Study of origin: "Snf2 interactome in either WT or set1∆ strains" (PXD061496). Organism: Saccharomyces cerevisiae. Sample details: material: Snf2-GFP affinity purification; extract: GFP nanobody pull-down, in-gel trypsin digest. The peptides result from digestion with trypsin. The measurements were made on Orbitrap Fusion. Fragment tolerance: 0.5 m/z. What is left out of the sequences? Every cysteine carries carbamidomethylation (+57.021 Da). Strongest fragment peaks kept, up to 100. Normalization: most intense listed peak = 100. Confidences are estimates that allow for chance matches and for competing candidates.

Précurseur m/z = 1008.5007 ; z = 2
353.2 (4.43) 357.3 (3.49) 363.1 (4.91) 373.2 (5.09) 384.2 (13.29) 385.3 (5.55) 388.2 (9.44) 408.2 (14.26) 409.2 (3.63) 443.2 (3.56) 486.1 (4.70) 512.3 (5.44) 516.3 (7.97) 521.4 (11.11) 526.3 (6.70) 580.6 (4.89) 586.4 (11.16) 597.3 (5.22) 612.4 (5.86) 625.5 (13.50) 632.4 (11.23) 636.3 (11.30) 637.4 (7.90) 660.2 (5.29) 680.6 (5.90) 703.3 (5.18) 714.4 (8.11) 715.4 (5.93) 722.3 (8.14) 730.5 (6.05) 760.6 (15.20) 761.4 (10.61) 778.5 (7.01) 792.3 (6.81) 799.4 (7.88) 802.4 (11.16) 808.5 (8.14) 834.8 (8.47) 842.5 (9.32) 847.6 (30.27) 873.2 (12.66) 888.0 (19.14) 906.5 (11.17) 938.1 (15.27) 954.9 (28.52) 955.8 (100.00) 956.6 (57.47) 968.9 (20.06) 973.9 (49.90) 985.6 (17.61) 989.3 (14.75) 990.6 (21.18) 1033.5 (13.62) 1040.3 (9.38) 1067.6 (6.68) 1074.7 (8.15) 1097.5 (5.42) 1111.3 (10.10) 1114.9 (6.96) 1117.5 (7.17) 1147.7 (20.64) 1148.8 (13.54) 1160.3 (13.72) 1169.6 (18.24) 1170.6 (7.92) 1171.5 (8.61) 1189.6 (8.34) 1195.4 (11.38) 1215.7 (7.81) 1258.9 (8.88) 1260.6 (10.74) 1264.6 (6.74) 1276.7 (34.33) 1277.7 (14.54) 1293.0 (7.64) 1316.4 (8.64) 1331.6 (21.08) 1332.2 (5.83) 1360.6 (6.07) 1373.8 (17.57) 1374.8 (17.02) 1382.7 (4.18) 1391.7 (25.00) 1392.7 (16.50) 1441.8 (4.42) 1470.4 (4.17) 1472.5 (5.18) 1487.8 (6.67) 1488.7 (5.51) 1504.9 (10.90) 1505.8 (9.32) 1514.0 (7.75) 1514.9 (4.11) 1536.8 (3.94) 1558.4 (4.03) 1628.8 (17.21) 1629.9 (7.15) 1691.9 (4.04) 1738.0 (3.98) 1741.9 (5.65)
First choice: (+27.99)-ILEQIDENWSKEDLQK
Assignment confidence: high
Mass error: +1.0 ppm
Intensity explained: 32%
Backbone bonds with an ion: 12 of 15
Protein match: SWI/SNF complex subunit SWI3 (SWI3, P32591)
Order taken from the database: L2-E3, E12-D13, Q15-K16
Interpreted peaks:
- y3+, 388.2
- y5+, 632.4
- y6+, 760.6
- y7+, 847.6
- y8+, 1033.5
- y9+, 1147.7
- y10+, 1276.7
- y11+, 1391.7
- y12+, 1504.9
- y15++, 938.1
- b3+, 384.2
- b4+, 512.3
- b5+, 625.5
- b9+, 1169.6
- b13+, 1628.8
- b14+, 1741.9
- y11-H2O+, 1373.8
- y12-NH3+, 1487.8
- y9+ M+1, 1148.8
- b9+ M+1, 1170.6
- y10+ M+1, 1277.7
- y11-H2O+ M+1, 1374.8
- y11+ M+1, 1392.7
- y12-NH3+ M+1, 1488.7
- y12+ M+1, 1505.8
- b13+ M+1, 1629.9